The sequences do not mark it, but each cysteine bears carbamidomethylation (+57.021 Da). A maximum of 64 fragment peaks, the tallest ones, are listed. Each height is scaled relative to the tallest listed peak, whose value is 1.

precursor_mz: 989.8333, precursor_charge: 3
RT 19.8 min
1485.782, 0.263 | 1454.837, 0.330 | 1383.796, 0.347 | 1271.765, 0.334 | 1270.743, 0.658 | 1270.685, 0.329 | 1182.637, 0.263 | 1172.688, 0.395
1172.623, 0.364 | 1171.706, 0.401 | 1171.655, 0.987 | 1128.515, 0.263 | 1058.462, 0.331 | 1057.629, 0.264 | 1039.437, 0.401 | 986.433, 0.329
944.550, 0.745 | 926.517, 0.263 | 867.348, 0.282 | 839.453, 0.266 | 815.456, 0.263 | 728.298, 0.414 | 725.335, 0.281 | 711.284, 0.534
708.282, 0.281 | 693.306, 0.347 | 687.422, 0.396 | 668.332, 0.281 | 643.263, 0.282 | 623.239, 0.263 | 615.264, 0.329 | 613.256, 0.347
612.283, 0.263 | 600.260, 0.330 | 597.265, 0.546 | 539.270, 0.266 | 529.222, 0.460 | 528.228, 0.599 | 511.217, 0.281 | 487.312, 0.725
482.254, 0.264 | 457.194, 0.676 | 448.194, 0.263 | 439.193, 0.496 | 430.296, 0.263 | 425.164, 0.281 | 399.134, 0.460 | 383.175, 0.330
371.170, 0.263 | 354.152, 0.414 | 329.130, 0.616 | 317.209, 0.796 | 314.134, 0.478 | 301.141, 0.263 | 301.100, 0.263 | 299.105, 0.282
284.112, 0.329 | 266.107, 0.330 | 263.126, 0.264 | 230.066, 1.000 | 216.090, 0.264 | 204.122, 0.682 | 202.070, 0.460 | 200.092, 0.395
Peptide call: NNAQPPQQNAQPPQALVNLEQSLGILGK
Confidence: probable, 90%
Modifications: none
Molecular formula: C128H211N39O42
Calculated mass: 2966.5574 Da
Share of listed intensity explained: 24%
Protein match: Hop family outer membrane protein HopF (hopF, A0AAE7ARJ7)
Protein positions: 93-120
Protein's organism: Helicobacter pylori
Neutral mass: 2966.478 Da
Order taken from the database: N1-Q4, P5-Q14, E20-Q21, S22-L23, L26-K28
Peaks accounted for:
317.209 → y3
430.296 → y4
487.312 → y5
687.422 → y7
926.517 → y9-H2O
944.550 → y9
1057.629 → y10
1171.655 → y11
1270.685 → y24²⁺
1270.743 → y12
1383.796 → y13
1454.837 → y14

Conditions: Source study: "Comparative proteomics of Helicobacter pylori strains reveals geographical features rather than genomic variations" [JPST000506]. Conditions of this sample: organism: Helicobacter pylori. For digestion, trypsin was used.